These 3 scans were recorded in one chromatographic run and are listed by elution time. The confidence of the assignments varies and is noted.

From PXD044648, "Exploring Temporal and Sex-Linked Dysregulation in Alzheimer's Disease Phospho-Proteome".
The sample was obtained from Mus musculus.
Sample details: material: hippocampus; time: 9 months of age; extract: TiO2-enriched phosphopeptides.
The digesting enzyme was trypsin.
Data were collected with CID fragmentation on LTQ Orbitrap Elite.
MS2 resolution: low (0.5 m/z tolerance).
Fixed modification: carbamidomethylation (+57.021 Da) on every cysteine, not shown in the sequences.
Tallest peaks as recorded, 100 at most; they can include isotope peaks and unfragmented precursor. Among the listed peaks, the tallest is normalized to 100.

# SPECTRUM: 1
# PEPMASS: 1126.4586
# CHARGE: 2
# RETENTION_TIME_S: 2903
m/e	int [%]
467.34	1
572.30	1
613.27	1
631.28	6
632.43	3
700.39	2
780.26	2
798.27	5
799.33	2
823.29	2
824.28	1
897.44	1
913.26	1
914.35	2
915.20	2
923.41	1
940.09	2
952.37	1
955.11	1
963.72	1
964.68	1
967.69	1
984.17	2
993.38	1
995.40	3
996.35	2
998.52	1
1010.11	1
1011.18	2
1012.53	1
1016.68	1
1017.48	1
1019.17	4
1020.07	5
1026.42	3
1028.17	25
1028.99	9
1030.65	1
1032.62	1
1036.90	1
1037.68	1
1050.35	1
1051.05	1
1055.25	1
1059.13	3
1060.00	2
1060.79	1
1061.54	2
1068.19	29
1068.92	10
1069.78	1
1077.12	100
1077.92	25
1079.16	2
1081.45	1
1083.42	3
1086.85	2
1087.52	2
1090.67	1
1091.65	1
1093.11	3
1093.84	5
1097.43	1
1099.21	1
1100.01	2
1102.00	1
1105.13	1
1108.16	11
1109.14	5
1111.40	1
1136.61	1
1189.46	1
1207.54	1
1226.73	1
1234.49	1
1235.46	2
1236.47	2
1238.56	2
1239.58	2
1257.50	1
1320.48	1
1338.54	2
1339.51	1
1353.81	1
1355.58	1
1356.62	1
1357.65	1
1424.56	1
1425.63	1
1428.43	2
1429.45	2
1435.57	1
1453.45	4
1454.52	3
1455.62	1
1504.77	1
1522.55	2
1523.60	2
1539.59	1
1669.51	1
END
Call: KVAS(ph)VEEGDETLDS(ph)PGSQSR with an M+1 precursor (prob. 60%) / KVASVEEGDET(ph)LDS(ph)PGSQSR with an M+1 precursor (prob. 20%)
The fragments leave the site open.
Labelled peaks (first sequence): 467.34 is b5-H3PO4, 631.28 is y6, 632.43 is y6 iso1, 700.39 is y7-H3PO4, 780.26 is y7-H2O, 798.27 is y7, 799.33 is y7 iso1, 823.29 is b7, 824.28 is b7 iso1, 897.44 is b9-H3PO4, 995.40 is b9, 996.35 is b9 iso1, 1077.12 is precursor-H3PO4++, 1338.54 is b12, 1339.51 is b12 iso1, 1355.58 is b13-H3PO4, 1356.62 is b13-H3PO4 iso1, 1428.43 is y13, 1429.45 is y13 iso1, 1453.45 is b13, 1454.52 is b13 iso1, 1522.55 is b14-H3PO4, 1523.60 is b14-H3PO4 iso1

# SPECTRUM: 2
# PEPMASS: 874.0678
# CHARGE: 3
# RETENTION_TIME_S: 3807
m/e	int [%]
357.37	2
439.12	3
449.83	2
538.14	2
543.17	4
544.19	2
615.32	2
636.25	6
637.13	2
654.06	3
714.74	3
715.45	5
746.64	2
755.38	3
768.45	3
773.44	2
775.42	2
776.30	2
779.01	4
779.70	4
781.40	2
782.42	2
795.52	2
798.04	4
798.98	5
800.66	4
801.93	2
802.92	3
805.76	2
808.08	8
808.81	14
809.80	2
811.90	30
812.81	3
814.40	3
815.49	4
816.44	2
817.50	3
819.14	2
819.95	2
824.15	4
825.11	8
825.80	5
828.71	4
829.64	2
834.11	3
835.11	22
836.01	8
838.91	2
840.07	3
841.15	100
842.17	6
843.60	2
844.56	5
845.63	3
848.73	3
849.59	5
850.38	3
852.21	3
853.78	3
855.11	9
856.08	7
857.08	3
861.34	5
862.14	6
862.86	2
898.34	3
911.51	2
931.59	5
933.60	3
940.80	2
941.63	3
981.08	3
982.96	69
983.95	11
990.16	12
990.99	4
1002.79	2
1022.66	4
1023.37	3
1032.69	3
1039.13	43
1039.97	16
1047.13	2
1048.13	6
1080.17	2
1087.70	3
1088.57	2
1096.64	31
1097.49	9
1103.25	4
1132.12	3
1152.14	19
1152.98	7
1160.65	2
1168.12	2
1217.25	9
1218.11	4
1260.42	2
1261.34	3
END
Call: VSLQDPSALATS(ph)KESS(ph)KDEEPLK with an M+1 precursor (prob. 25%) / VSLQDPSALATS(ph)KES(ph)SKDEEPLK with an M+1 precursor (prob. 20%) / VSLQDPSALATSKES(ph)S(ph)KDEEPLK with an M+1 precursor (prob. 20%) / VSLQDPSALAT(ph)SKESS(ph)KDEEPLK with an M+1 precursor (prob. 10%)
The fragments leave the site open.
Labelled peaks (first sequence): 357.37 is y3, 615.32 is y5, 811.90 is y21+++, 825.11 is b22+++, 835.11 is y22-H2O+++ or y22-NH3+++, 841.15 is precursor-H3PO4+++, 855.11 is y14++, 911.51 is b9, 990.16 is y18-H3PO4++ or y17++, 1039.13 is y18++, 1096.64 is y19++, 1217.25 is y21++

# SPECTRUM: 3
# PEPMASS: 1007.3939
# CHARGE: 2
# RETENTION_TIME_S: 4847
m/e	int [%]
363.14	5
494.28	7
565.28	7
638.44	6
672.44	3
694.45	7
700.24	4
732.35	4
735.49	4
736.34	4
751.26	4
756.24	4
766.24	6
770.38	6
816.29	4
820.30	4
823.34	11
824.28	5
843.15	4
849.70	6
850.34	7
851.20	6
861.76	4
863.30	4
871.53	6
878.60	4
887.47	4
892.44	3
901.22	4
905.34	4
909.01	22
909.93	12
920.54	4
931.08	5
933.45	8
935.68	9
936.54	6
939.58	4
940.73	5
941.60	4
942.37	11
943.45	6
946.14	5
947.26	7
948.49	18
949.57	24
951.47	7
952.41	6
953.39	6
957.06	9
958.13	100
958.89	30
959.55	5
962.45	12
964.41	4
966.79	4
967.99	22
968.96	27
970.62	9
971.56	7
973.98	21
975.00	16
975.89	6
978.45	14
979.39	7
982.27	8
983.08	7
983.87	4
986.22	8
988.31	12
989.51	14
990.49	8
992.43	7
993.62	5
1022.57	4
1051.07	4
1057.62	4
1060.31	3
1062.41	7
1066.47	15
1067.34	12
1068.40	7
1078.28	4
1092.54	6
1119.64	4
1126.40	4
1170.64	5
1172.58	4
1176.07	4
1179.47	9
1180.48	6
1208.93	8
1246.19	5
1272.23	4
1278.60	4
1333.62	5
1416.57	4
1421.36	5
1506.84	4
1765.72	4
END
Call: S(ph)EALS(ph)SVLDQEEAMDTK with an M+1 precursor (prob. 40%) / S(ph)EALSS(ph)VLDQEEAMDTK with an M+1 precursor (prob. 35%) / SEALS(ph)S(ph)VLDQEEAMDTK with an M+1 precursor (prob. 25%)
The fragments leave the site open.
Labelled peaks (first sequence): 363.14 is y3, 494.28 is y4, 565.28 is y5, 694.45 is y6, 736.34 is b7-H3PO4, 816.29 is b7-H2O, 823.34 is y7, 824.28 is y7 iso1, 933.45 is y8-H2O, 947.26 is b8, 951.47 is y8, 958.13 is precursor-H3PO4++, 964.41 is b9-H3PO4, 1062.41 is b9, 1066.47 is y9, 1067.34 is y9 iso1, 1092.54 is b10-H3PO4, 1179.47 is y10, 1180.48 is y10 iso1, 1278.60 is y11, 1765.72 is b15